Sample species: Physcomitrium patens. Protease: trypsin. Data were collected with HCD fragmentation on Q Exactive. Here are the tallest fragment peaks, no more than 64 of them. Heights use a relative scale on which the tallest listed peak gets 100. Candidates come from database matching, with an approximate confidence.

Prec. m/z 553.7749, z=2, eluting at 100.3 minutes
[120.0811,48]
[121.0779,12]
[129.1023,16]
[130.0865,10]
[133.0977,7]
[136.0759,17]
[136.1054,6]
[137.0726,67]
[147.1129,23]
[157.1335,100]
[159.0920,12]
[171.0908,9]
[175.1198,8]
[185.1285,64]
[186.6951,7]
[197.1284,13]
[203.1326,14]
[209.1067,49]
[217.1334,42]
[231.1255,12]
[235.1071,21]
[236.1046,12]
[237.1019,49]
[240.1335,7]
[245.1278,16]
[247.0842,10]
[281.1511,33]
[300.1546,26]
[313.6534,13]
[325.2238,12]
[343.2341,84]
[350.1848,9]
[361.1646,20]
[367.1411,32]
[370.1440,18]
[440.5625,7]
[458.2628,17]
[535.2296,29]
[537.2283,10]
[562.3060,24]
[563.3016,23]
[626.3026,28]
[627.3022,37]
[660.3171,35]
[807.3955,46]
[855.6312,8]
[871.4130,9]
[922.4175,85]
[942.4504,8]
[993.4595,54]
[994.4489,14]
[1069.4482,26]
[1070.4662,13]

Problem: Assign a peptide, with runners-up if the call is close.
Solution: LADFSDDPVK
Chance of being right: 0.99

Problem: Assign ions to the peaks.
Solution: 157.13 (a2); 922.42 (y8); 343.23 (y3); 185.13 (b2); 993.46 (y9); 120.08 (immonium F); 807.40 (y7); 660.32 (y6); 300.15 (b3); 147.11 (y1); 235.11 (internal-FS); 458.26 (y4); 129.10 (y1-H2O); 197.13 (internal-PV); 325.22 (y3-H2O); 130.09 (y1-NH3)

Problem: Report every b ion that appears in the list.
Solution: b2 and b3.

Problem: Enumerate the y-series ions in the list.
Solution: y1, y3, y4, y6, y7, y8 and y9.

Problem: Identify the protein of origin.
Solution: UTP--glucose-1-phosphate uridylyltransferase (LOC112288713, A9S087), residues 72 to 81.

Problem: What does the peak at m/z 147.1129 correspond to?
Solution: m/z 147.1129, ion y1, the last residue (K), charge 1+.